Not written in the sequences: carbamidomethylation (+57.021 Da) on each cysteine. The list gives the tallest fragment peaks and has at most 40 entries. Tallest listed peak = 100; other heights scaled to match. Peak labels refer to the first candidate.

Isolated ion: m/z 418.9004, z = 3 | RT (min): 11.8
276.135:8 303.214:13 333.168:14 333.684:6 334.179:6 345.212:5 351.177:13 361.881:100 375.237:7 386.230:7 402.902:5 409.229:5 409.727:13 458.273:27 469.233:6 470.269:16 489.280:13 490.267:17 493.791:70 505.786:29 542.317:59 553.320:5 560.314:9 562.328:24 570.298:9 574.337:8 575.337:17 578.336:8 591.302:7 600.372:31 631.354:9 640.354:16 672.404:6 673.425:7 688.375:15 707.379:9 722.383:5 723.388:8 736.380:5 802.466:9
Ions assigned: 673.425 = y6, 802.466 = y7, 470.269 = y8^2, 505.786 = y9^2, 562.328 = y10^2, 553.320 = y10-H2O^2
Top hit: MLAHEGLEVKK
P(correct): 90%
Alternatives: -
Mods: none
Calculated mass: 1253.6802 Da
Cleavages seen: 5 of 10
From protein: Peptidase C39 domain-containing protein (MXAN_0115, Q1DG25)
Protein positions: 124-134
Precursor neutral mass: 1253.679 Da

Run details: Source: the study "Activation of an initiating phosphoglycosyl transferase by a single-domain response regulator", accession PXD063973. The sample material stems from Myxococcus xanthus DK 1622. Experimental condition: strain: DK1622 background; material: cells. The proteins underwent trypsin digestion. Fragmentation by HCD; spectra measured on Orbitrap Exploris 480.